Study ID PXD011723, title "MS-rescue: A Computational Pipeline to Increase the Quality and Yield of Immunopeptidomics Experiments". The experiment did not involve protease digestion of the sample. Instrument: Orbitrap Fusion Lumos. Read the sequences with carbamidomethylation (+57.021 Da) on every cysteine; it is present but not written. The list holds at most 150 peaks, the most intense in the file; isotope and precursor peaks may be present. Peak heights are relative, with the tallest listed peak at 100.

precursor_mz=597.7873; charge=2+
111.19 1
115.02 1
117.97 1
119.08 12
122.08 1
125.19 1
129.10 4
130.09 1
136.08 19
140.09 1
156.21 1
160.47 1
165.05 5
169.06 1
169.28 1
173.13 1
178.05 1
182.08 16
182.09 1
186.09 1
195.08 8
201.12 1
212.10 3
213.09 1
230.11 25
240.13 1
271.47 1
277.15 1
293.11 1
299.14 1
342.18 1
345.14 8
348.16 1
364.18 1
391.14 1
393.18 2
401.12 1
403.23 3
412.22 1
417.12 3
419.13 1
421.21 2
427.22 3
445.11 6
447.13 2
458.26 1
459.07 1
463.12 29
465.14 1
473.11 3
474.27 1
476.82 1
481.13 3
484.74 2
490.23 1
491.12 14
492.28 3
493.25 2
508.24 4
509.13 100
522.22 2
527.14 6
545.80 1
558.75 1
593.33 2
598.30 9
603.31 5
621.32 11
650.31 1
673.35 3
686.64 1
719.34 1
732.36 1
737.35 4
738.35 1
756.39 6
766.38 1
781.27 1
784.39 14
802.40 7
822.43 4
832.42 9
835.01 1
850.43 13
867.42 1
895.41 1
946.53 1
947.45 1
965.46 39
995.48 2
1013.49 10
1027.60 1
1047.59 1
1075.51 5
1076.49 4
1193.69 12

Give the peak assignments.
965.46 (y7); 230.11 (b2); 136.08 (immonium Y); 182.08 (y1); 784.39 (y6-H2O); 850.43 (b7); 1013.49 (b8); 832.42 (b7-H2O); 345.14 (y2); 802.40 (y6); 1075.51 (y8-H2O); 1076.49 (y8-NH3); 737.35 (b6); 508.24 (internal-YEKS); 822.43 (a7); 492.28 (internal-KSLY); 673.35 (y5); 212.10 (b2-H2O); 421.21 (internal-YEK); 522.22 (b4); 995.48 (b8-H2O); 393.18 (b3); 719.34 (b6-H2O); 947.45 (y7-H2O); 650.31 (b5); 293.11 (internal-YE); 364.18 (internal-SLY); 213.09 (b2-NH3); 173.13 (internal-SL-CO); 458.26 (internal-EKSL); 201.12 (internal-SL); 277.15 (internal-LY); 738.35 (b6 iso1)

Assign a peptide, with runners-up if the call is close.
TQYEKSLYY (99%)

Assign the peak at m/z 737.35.
m/z 737.35: b6, the first 6 residues (TQYEKS), charge 1+.

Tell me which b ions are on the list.
b2, b3, b4, b5, b6, b7 and b8.